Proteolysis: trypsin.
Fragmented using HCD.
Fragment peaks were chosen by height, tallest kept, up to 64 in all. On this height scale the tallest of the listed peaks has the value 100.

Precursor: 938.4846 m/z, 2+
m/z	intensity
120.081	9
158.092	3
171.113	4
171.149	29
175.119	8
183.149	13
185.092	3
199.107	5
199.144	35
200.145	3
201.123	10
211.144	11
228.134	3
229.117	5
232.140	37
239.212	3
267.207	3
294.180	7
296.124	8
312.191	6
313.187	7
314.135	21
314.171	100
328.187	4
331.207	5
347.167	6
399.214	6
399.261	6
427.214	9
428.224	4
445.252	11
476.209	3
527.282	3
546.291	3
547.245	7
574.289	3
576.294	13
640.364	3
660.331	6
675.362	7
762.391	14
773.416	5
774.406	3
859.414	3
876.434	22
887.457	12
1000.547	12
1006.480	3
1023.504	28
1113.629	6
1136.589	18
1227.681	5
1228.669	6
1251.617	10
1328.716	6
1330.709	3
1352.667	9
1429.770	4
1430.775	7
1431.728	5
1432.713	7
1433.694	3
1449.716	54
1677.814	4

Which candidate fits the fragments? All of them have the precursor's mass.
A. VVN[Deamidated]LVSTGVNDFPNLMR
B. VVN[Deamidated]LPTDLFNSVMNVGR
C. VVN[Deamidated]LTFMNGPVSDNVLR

Final answer: B, VVN[Deamidated]LPTDLFNSVMNVGR. Match counts for b and y ions: 6 for A, 18 for B and 6 for C.

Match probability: 0.99
Peak assignments:
- 120.081: F immonium
- 158.092: y1-NH3+
- 171.113: int PT-CO
- 171.149: a2+
- 175.119: y1+
- 183.149: int LP-CO
- 199.107: int PT
- 199.144: b2+
- 201.123: int N[Deamidated]L-CO
- 211.144: int LP
- 229.117: int N[Deamidated]L
- 232.140: y2+
- 294.180: int LPT-H2O
- 296.124: int PTD-H2O
- 312.191: int LPT
- 314.135: int PTD
- 314.171: b3+
- 328.187: int VN[Deamidated]L
- 331.207: y3+
- 428.224: y4-NH3+
- 445.252: y4+
- 574.289: int PTDLF
- 576.294: y5+
- 675.362: y6+
- 762.391: y7+
- 859.414: y8-NH3+
- 876.434: y8+
- 1000.547: b9+
- 1006.480: y9-NH3+
- 1023.504: y9+
- 1136.589: y10+
- 1251.617: y11+
- 1352.667: y12+
- 1431.728: b13+
- 1449.716: y13+
- 1677.814: y15+